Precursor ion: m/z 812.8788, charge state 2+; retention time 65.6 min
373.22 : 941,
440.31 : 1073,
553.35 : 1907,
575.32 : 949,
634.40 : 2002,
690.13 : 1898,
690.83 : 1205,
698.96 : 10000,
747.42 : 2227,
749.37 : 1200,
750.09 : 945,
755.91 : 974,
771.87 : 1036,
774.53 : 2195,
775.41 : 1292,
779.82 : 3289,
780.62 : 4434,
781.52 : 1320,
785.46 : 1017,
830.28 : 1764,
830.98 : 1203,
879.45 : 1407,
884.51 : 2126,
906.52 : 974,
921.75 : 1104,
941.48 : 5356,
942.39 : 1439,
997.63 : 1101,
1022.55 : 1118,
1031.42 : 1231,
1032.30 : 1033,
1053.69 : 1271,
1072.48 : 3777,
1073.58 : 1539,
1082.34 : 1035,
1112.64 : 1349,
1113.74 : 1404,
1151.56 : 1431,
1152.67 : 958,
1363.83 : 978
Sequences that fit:
#1 [Formyl]-VTPNLMGHLC[Carbamidomethyl]GNQR: high
PTMs: formylation on the N-terminus and carbamidomethylation on C10 | Monoisotopic mass: 1623.7610 Da | Precursor error: -11.0 ppm | Backbone bonds with an ion: 9 of 13 | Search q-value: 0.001 | Taxon: Homo sapiens | Observed mass: 1623.743 Da
Annotated peaks:
440.31,b4
553.35,b5
634.40,y5
698.96,y12 2+
747.42,y6
749.37,y13 2+
884.51,y7
941.48,y8
942.39,y8 M+1
1072.48,y9
1073.58,y9 M+1
1151.56,b10
1152.67,b10 M+1

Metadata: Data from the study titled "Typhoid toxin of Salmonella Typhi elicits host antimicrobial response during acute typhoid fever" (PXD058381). Sample species: Homo sapiens. Sample conditions: material: blood plasma, immunodepleted of 14 abundant proteins. The peptides result from digestion with trypsin. The instrument was LTQ Orbitrap Elite, and the fragmentation method was CID. Expect fragment mass errors of up to 0.5 m/z.